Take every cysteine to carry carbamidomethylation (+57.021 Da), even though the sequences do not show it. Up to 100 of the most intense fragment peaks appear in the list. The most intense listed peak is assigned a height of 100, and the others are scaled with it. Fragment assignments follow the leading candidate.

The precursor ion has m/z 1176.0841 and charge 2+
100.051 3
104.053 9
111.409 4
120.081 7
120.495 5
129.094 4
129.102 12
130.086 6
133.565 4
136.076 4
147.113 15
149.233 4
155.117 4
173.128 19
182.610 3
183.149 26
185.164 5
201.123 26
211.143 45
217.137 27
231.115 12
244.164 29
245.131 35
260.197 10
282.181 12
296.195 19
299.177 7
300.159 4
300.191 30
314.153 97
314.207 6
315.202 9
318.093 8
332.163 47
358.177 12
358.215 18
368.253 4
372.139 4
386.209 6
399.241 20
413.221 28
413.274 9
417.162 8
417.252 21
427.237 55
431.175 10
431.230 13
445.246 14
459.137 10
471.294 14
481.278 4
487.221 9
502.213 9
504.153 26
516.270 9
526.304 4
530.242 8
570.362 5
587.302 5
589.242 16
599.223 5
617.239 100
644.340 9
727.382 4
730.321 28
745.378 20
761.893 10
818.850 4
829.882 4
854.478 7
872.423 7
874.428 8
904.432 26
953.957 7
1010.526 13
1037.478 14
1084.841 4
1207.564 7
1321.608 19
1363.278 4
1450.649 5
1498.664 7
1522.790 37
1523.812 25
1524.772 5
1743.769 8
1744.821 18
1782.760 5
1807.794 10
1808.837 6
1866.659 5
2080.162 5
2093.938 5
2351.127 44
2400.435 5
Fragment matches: 104.053 immonium M, 129.102 y1-H2O, 130.086 y1-NH3, 136.076 immonium Y, 147.113 y1, 217.137 a2, 244.164 y2, 245.131 b2, 282.181 int. SIV-H2O, 296.195 int. LSI-H2O, 300.191 int. SIV, 314.153 b3-H2O, 314.207 int. LSI, 315.202 y3, 332.163 b3, 358.177 int. PLM(+15.99), 413.274 int. LSIV, 417.252 a4, 427.237 b4-H2O, 445.246 b4, 487.221 int. PLM(+15.99)E, 516.270 y6, 526.304 b5-H2O, 644.340 y8, 727.382 y9-H2O, 745.378 y9, 872.423 y19-CH4SO++, 874.428 y10, 904.432 y19++, 953.957 y20++, 1010.526 y21++, 1037.478 y11
Call: MLSIVPLM(+15.99)EGGGLYETGAGGSAPK (confidence 0.99)
Modifications: oxidation on M8
Formula: C102H167N25O34S2
Error: -0.5 ppm
Bonds covered: 12 of 23
Observed mass: 2350.154 Da

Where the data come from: Protease for the digest: trypsin. The data come from Q Exactive. Fragment peaks have been charge-reduced to 1+ wherever their charge could be determined.